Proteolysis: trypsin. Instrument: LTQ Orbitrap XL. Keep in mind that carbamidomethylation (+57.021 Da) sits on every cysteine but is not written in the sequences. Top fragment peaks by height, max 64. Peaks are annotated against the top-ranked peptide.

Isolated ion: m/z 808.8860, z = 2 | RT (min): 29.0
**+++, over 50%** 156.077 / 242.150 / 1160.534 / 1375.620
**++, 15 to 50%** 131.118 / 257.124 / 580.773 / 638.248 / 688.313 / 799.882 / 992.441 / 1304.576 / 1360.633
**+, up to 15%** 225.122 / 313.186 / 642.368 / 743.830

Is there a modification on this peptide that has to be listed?
No, nothing to report.

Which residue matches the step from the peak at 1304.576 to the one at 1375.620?
The gap equals 71.044 and corresponds to alanine (A), which has a residue mass of 71.037.

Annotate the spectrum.
156.077 is y1, 225.122 is b2-NH3, 242.150 is b2, 257.124 is y2, 313.186 is b3, 580.773 is y10^2, 638.248 is y5, 688.313 is y13^2, 743.830 is y14-NH3^2, 799.882 is precursor-H2O^2, 992.441 is y8, 1160.534 is y10, 1304.576 is y12, 1360.633 is b13, 1375.620 is y13

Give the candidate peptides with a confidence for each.
IQAGSPAPEKHEDTH
Certainty: 99%

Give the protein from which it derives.
Translational regulator CsrA (csrA, Q88G93), residues 51 to 65.

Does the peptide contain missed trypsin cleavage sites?
It contains 1, located after K10.

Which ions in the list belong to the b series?
b2, b3 and b13.